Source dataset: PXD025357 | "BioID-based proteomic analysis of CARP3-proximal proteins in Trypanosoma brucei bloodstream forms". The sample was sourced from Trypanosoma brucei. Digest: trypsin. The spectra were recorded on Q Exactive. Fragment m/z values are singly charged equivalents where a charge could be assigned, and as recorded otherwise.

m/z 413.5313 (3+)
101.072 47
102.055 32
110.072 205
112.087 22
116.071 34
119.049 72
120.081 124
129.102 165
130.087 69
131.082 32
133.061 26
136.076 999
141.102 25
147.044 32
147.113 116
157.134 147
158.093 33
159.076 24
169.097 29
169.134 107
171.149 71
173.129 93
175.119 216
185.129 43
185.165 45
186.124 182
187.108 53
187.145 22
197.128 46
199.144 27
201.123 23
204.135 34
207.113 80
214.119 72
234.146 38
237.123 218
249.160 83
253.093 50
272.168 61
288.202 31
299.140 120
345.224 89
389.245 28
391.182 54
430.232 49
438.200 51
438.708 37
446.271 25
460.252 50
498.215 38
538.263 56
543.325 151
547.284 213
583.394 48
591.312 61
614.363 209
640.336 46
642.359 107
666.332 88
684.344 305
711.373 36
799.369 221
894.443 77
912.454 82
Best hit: YYLDHSDAVR
P(correct): 0.99
Alternatives: none
Formula: C55H79N15O18
Precursor mass error: -0.5 ppm
Share of listed intensity explained: 47%
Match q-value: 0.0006
Protein: N-acetyltransferase, putative (Tb07.22O10.340, Q57XN8)
Taxon: Trypanosoma brucei
Stretches of unproven order: A8-V9
Peak identities:
- 136.076: Imm-Y
- 684.344: y6
- 799.369: y7
- 175.119: y1
- 547.284: y5
- 110.072: Imm-H
- 299.140: a2
- 345.224: y3
- 666.332: y6-H2O
- 912.454: y8
- 894.443: y8-H2O
- 538.263: y9 2+
- 391.182: y7-H2O 2+
- 253.093: int. DH
- 460.252: y4
- 158.093: y1-NH3
- 112.087: Imm-R-NH3